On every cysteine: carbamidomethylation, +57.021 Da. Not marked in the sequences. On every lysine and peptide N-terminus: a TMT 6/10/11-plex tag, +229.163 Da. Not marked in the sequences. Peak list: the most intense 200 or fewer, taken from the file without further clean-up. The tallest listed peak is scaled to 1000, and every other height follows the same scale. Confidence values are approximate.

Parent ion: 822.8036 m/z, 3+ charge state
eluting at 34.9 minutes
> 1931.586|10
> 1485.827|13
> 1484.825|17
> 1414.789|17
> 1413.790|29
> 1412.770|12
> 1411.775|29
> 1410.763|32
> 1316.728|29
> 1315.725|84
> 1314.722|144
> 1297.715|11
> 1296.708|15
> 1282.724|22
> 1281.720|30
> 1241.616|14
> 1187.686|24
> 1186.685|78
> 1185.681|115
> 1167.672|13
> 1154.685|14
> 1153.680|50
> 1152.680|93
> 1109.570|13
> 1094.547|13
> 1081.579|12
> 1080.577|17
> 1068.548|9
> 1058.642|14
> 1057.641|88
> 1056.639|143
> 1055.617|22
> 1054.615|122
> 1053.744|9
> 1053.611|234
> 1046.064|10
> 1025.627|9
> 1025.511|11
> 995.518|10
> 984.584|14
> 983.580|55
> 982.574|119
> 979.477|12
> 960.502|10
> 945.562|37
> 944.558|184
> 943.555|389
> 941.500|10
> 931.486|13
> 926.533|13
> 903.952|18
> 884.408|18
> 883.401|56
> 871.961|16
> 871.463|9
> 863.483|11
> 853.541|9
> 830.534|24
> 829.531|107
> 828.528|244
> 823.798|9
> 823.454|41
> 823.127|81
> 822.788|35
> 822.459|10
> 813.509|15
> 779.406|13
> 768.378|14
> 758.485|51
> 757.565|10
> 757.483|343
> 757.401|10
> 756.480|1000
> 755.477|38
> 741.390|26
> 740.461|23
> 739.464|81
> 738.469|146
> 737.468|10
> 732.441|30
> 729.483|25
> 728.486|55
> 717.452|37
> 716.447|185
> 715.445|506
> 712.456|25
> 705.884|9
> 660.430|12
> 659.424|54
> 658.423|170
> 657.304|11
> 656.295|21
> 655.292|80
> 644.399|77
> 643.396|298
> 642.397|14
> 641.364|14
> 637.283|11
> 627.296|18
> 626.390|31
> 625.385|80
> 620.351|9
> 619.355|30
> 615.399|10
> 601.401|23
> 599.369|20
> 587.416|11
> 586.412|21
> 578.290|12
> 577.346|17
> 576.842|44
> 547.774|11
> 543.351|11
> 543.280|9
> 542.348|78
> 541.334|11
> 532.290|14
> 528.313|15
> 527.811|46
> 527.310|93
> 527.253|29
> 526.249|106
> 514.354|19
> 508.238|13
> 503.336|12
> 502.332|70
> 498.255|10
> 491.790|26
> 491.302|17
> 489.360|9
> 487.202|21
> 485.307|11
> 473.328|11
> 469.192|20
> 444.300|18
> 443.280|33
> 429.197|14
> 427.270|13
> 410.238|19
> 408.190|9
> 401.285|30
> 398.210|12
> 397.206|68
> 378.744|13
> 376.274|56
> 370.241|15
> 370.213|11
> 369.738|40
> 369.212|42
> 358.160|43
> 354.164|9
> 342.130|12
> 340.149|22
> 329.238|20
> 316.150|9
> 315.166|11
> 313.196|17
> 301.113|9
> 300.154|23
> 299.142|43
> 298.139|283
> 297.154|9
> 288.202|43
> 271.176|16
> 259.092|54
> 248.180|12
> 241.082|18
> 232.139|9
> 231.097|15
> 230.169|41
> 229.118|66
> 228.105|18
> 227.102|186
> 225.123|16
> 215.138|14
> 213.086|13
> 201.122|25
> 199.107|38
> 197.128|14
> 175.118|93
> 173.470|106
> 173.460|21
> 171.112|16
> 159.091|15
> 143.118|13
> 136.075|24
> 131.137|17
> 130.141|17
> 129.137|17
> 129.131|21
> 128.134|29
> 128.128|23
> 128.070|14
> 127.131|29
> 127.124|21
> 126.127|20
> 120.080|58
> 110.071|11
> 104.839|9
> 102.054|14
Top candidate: VNVTIPEAVEEIDIGGVTLIR
Probability correct: 0.99
Modified residues: only the fixed ones | Monoisotopic mass: 2465.3944 Da | Precursor error: -2.2 ppm | Intensity explained: 80% | Cleavages seen: 19 of 20 | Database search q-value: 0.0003
Marked peaks:
m/z 102.05: immonium E
m/z 126.13: reporter
m/z 127.12: reporter
m/z 127.13: reporter
m/z 128.13: reporter
m/z 128.13: reporter
m/z 129.13: reporter
m/z 129.14: reporter
m/z 130.14: reporter
m/z 131.14: reporter
m/z 143.12: int(AV-CO)
m/z 171.11: int(AV)
m/z 175.12: y1
m/z 197.13: int(TI-H2O)
m/z 199.11: int(PE-CO)
m/z 201.12: int(VT)
m/z 215.14: int(TI)
m/z 227.10: int(PE)
m/z 228.11: int(PE) 13C
m/z 229.12: int(VE)
m/z 230.17: tag ion
m/z 231.10: int(EE-CO)
m/z 241.08: int(EE-H2O)
m/z 259.09: int(EE)
m/z 271.18: y2-NH3
m/z 288.20: y2
m/z 297.15: int(NVT-H2O)
m/z 298.14: int(PEA)
m/z 299.14: int(PEA) 13C
m/z 300.15: int(EAV)
m/z 315.17: int(NVT)
m/z 329.24: b1
m/z 340.15: int(VEE-H2O)
m/z 358.16: int(VEE)
m/z 397.21: int(PEAV)
m/z 398.21: int(PEAV) 13C
m/z 401.29: y3
m/z 429.20: int(EAVE)
m/z 443.28: b2
m/z 485.31: y4-NH3
m/z 487.20: int(EEID)
m/z 502.33: y4
m/z 503.34: y4 13C
m/z 514.35: a3
m/z 526.25: int(PEAVE)
m/z 527.25: int(PEAVE) 13C
m/z 542.35: b3
m/z 543.35: b3 13C
m/z 601.40: y5
m/z 615.40: a4
m/z 625.39: b4-H2O
m/z 626.39: b4-H2O 13C
m/z 643.40: b4
m/z 644.40: b4 13C
m/z 655.29: int(PEAVEE)
m/z 656.30: int(PEAVEE) 13C
m/z 657.30: int(PEAVEE) 13C2
m/z 658.42: y6
m/z 659.42: y6 13C
m/z 660.43: y6 13C2
m/z 715.45: y7
m/z 716.45: y7 13C
m/z 717.45: y7 13C2
m/z 728.49: a5
m/z 729.48: a5 13C
m/z 738.47: b5-H2O
m/z 756.48: b5
m/z 757.48: b5 13C
m/z 758.49: b5 13C2
m/z 828.53: y8
m/z 829.53: y8 13C
m/z 830.53: y8 13C2
m/z 926.53: y9-NH3
m/z 943.56: y9
m/z 944.56: y9 13C
m/z 945.56: y9 13C2
m/z 982.57: b7
m/z 983.58: b7 13C
m/z 984.58: b7 13C2
m/z 1053.61: b8
m/z 1054.62: b8 13C
m/z 1055.62: b8 13C2
m/z 1056.64: y10
m/z 1057.64: y10 13C
m/z 1058.64: y10 13C2
m/z 1152.68: b9
m/z 1153.68: b9 13C
m/z 1154.69: b9 13C2
m/z 1167.67: y11-H2O
m/z 1185.68: y11
m/z 1186.69: y11 13C
m/z 1187.69: y11 13C2
m/z 1281.72: b10
m/z 1282.72: b10 13C
m/z 1296.71: y12-H2O
m/z 1297.72: y12-H2O 13C
m/z 1314.72: y12
m/z 1315.73: y12 13C
m/z 1316.73: y12 13C2
m/z 1410.76: b11
m/z 1411.78: b11 13C
m/z 1412.77: b11 13C2
m/z 1413.79: y13
m/z 1414.79: y13 13C
m/z 1484.83: y14
m/z 1485.83: y14 13C

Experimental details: Material from Thermochaetoides thermophila was analysed. Sample conditions: strain: CGMCC 3.17990; material: mycelium; medium: CCM medium; time: 3 days growth; temperature: 30, 50 and 55 °C mixed in one TMT set; fraction: 1. The protease here was trypsin. Fragmentation by HCD; spectra measured on Q Exactive Plus.